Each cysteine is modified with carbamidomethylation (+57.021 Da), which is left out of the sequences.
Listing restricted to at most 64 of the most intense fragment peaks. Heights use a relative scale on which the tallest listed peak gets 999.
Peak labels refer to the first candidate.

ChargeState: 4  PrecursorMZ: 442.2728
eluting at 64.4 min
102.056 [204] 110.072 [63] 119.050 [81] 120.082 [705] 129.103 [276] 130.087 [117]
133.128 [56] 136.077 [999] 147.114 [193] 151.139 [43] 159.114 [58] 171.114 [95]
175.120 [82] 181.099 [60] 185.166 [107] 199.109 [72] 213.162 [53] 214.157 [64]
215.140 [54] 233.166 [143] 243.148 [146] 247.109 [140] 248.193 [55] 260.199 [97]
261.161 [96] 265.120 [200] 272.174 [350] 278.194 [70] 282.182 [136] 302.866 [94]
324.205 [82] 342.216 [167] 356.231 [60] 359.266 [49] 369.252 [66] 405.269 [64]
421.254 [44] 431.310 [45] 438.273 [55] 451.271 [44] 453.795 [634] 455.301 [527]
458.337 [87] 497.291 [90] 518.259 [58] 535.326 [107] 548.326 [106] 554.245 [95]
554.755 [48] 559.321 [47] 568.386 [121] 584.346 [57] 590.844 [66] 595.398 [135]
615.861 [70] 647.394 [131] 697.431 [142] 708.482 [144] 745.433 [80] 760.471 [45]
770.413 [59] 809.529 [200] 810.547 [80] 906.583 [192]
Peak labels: 147.11 is y1; 260.20 is y2; 359.27 is y3; 458.34 is y4; 595.40 is y5; 708.48 is y6; 809.53 is y7; 405.27 is y7²⁺; 906.58 is y8; 453.80 is y8²⁺; 302.87 is y8³⁺; 535.33 is y9²⁺; 243.15 is b2; 342.22 is b3; 455.30 is b4; 568.39 is b5; 697.43 is b6; 129.10 is y1-H2O; 130.09 is y1-NH3; 590.84 is y10-H2O²⁺; 324.21 is b3-H2O; 438.27 is b4-NH3; 745.43 is b13-NH3²⁺; 171.11 is internal-PT-CO; 181.10 is internal-PT-H2O; 185.17 is internal-VI-CO; 199.11 is internal-PT; 213.16 is internal-VI; 215.14 is internal-TL; 451.27 is internal-TLHV; 548.33 is internal-PTLHV; 647.39 is internal-PTLHVV; 102.06 is imm. E; 110.07 is imm. H; 136.08 is imm. Y
Leading candidate: NKVIIEYPTLHVVLK, probability 99%
Modifications: none | Elemental formula: C84H140N20O21 | Theoretical neutral mass: 1765.0502 Da | Mass error: +6.7 ppm | Source protein: Box C/D snoRNA protein 1 (ZNHIT6, Q9NWK9) | Order not fixed by the main ion series: N1-K2

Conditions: Organism: Homo sapiens. The protease used was trypsin. Fragment ions were generated by HCD.